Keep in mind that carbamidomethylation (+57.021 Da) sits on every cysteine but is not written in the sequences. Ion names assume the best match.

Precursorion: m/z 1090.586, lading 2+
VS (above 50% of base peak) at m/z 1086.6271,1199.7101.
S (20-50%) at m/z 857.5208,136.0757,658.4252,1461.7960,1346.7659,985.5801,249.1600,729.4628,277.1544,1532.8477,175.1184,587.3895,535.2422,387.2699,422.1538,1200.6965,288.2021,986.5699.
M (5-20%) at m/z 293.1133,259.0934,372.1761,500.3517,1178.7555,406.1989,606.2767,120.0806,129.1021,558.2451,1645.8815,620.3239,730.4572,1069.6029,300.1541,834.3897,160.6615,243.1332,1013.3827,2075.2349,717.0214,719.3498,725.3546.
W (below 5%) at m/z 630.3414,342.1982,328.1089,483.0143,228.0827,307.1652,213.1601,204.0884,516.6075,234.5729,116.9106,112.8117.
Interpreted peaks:
y1 +R 175.1184
y2 +I 288.2021
y3 +V 387.2699
y4 +L 500.3517
y5 +S 587.3895
y6 +A 658.4252
y7 +A 729.4628
y8 +Q 857.5208
y9 +Q 985.5801
y10 +T 1086.6271
y11 +L 1199.7101
y12 +F 1346.7659
y13 +D 1461.7960
y14 +A 1532.8477
b2 +LY 277.1544
b3 +E 406.1989
b4 +E 535.2422
b6 +LA 719.3498
b7 +D 834.3897
y10-NH3 1069.6029
a2 249.1600
int. LV 213.1601
int. EL 243.1332
int. EE 259.0934
int. YE 293.1133
int. LAD 300.1541
int. EEL 372.1761
int. YEE 422.1538
imm F 120.0806
imm Y 136.0757
Candidate: LYEELADFLTQQAASLVIR, probability 99%
Formula: C99H158N24O31
Monoisotopic mass: 2179.1525 Da
Share of listed intensity explained: 83%
Source protein: Coiled-coil domain-containing protein 116 (CCDC116, Q8IYX3)
Location: 431-449
Taxon: Homo sapiens
Measured neutral mass: 2179.157 Da

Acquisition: This one is from Homo sapiens. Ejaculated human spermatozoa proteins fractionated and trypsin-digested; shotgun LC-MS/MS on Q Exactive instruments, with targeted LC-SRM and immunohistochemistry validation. Sample conditions: material: ejaculated spermatozoa. For digestion, trypsin was used. Fragmentation: HCD.